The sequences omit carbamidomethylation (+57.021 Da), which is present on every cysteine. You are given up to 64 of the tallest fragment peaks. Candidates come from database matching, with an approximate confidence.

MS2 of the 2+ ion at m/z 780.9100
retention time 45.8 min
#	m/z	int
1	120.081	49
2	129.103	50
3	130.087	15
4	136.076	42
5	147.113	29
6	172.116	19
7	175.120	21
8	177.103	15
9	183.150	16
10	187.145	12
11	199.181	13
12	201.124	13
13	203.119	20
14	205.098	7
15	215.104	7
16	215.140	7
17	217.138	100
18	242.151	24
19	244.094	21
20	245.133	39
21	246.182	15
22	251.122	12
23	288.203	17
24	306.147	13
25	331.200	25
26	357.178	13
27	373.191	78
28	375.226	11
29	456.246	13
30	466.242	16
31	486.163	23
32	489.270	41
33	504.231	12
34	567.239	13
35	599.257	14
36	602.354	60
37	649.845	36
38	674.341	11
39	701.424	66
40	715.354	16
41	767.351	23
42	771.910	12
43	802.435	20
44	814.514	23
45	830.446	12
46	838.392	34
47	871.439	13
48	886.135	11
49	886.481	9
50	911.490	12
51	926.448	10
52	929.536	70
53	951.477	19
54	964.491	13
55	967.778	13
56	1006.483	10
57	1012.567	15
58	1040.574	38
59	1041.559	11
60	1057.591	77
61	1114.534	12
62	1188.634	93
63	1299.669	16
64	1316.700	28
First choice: MLQMQDIVLNEVK (0.99)
Mods: none | Precursor error: +0.2 ppm | Intensity explained: 61% | Bonds covered: 11 of 12 | Organism: Homo sapiens | Residues the ladder does not order: M1-L2
Ion assignments: y1 = 147.113, y2 = 246.182, y3 = 375.226, y4 = 489.270, y5 = 602.354, y6 = 701.424, y7 = 814.514, y8 = 929.536, y9 = 1057.591, y10 = 1188.634, y11 = 1316.700, b2 = 245.133, b3 = 373.191, b4 = 504.231, y1-H2O = 129.103, y1-NH3 = 130.087, y9-NH3 = 1040.574, y11-NH3 = 1299.669, y11-H2O^2+ = 649.845, a2 = 217.138, prec-H2O^2+ = 771.910, internal-LQ = 242.151, internal-QD = 244.094, internal-QDI = 357.178, internal-QDIV = 456.246

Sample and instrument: This sample is of Homo sapiens origin. Tandem mass spectra were obtained by HCD.